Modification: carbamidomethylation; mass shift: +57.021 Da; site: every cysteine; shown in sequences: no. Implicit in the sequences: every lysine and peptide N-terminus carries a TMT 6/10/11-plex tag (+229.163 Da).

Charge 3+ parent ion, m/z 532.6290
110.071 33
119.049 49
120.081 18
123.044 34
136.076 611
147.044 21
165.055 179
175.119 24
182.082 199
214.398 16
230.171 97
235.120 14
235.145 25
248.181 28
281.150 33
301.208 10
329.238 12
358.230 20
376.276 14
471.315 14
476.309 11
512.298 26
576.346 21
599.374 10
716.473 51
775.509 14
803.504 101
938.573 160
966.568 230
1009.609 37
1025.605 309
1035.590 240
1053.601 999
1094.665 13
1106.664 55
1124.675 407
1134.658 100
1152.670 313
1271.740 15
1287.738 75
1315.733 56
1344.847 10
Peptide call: KESYSVYVY
Assignment confidence: very high
Modified residues: only the fixed ones; Formula: C70[13C]8H116N12[15N]2O21; Theoretical neutral mass: 1594.8649 Da; Precursor error: +0.2 ppm; Bonds covered: 7 of 8; Cleavage: one end was not made by the enzyme
Ions assigned:
136.076 → immonium Y
182.082 → y1
230.171 → tag ion
281.150 → y2
716.473 → b2
775.509 → a3
803.504 → b3
938.573 → a4
966.568 → b4
1025.605 → a5
1035.590 → b5-H2O
1053.601 → b5
1124.675 → a6
1134.658 → b6-H2O
1152.670 → b6
1287.738 → a7
1315.733 → b7

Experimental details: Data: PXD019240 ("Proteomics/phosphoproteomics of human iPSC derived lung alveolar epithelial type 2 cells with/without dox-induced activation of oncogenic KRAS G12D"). The biological material was derived from Homo sapiens. Experimental condition: strain: iPSC line with NKX2-1 GFP and SFTPC tdTomato reporters; material: iPSC-derived alveolar epithelial type 2 cells; genotype: doxycycline-inducible KRAS G12D in AAVS1; extract: whole proteome; tmt mix: doxycycline vs vehicle. Digested with trypsin. The spectra were recorded on Q Exactive HF-X. Fragments with a clear isotope pattern were recalculated as singly charged ions.